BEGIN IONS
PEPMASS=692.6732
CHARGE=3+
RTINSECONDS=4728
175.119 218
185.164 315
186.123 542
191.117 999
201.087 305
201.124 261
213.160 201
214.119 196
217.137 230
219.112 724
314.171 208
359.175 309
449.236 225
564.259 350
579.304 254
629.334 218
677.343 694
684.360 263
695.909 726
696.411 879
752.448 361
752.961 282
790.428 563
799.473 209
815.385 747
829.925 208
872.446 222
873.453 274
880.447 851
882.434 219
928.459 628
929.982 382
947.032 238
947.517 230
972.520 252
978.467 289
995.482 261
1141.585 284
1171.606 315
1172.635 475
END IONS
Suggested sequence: QTGHTLLEDYQIIDSSQK (prob. 0.90)
Mods: none; Calculated monoisotopic mass: 2075.0171 Da; Share of listed intensity explained: 19%
Peak assignments: 449.24 y4, 564.26 y5, 677.34 y6, 790.43 y7, 880.45 b8, 995.48 b9

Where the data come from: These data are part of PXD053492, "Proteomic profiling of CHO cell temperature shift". Species: Cricetulus griseus. Sample conditions: strain: CHO-K1 (monoclonal antibody producing); material: cells; medium: SFM-II; treatment: temperature shift to 31 °C. The peptides come from proteins digested with trypsin. MS2 spectra: HCD, acquired on Orbitrap Eclipse.